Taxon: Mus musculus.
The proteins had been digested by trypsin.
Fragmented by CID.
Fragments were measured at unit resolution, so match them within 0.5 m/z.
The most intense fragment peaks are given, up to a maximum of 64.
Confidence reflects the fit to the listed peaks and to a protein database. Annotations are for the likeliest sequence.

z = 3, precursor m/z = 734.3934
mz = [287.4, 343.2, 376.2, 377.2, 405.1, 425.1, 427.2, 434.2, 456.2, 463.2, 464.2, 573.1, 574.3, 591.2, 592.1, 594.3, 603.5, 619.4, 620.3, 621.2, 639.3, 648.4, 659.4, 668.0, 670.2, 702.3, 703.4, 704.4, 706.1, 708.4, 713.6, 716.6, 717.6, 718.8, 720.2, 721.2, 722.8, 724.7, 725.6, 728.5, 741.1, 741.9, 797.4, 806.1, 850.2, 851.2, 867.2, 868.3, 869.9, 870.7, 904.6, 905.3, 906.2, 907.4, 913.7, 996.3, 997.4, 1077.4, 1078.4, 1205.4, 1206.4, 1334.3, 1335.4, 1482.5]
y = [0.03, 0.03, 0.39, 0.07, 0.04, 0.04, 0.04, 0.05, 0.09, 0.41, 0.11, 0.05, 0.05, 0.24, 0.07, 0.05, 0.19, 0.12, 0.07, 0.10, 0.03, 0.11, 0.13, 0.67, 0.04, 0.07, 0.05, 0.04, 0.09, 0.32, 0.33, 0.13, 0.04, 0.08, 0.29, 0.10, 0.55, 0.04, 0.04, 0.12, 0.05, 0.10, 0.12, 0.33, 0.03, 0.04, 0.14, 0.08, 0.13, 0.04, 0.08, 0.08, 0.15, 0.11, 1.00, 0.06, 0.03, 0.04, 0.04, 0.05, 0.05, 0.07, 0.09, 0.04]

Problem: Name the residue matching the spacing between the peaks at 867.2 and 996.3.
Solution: The match is glutamate (E): gap 129.1, residue mass 129.0.

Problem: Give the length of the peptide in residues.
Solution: Residue count: 14.

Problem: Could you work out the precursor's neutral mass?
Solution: A neutral mass of 2200.158 Da follows from (m/z − 1.00728) × 3.

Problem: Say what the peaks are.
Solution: 376.2 y1, 463.2 y2, 591.2 y3, 867.2 y5, 434.2 y5++, 996.3 y6, 648.4 y9++, 343.2 b1, 456.2 b2, 619.4 b3, 906.2 b5, 1077.4 b7, 1205.4 b8, 603.5 b8++, 668.0 b9++, 806.1 b11++, 869.9 b12++, 913.7 b13++, 573.1 y3-H2O, 639.3 y9-H2O++, 594.3 b8-H2O++, 904.6 b13-H2O++, 720.2 y4 or b4, 797.4 b11-H2O++ or b11-NH3++, 728.5 prec-H2O+++, 377.2 y1 isotope, 464.2 y2 isotope, 592.1 y3 isotope, 620.3 b3 isotope, 868.3 y5 isotope, 997.4 y6 isotope

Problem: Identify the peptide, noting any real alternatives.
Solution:
- (+229.16)-LIYTWGNQEFEQSK(+229.16), 0.99

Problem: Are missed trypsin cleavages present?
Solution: No, none.